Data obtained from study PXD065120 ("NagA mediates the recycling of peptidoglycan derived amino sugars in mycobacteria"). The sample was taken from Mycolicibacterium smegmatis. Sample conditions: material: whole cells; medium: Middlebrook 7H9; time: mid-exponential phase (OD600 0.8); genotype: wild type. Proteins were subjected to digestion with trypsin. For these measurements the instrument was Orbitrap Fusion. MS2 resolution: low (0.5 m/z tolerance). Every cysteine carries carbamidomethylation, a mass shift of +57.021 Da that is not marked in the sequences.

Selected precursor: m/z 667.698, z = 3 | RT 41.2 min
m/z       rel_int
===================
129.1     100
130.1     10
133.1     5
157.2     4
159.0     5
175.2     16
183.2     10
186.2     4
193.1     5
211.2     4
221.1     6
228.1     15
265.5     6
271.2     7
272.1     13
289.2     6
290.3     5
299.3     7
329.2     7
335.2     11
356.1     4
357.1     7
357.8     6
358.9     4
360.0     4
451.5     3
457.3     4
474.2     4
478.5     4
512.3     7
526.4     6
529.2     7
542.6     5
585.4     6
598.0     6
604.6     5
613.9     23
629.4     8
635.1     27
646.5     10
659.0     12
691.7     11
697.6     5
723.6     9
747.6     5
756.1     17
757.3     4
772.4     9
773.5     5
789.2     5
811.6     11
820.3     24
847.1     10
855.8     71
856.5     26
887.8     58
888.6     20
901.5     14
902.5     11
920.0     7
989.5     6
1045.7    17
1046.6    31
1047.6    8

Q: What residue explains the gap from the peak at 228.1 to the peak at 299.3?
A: For a gap of 71.2, the match is alanine (A), with residue mass 71.0.

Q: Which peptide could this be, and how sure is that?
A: VKAQEIM[+15.9949]TELEIAPTRR
Confidence in the match: high, 99%

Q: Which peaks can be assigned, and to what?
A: y1 (175.2), b2-NH3 (211.2), b2 (228.1), a3 (271.2), b3 (299.3), b6²⁺ (335.2), y8²⁺ (478.5), y4 (529.2), y16³⁺ (635.1), y12²⁺ (723.6), y15²⁺ (887.8), b9 (1046.6), b9 13C (1047.6)

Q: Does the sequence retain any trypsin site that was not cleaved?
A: 2 skipped, after K2 and R16.

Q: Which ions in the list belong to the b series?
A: b2, b3, b6 and b9.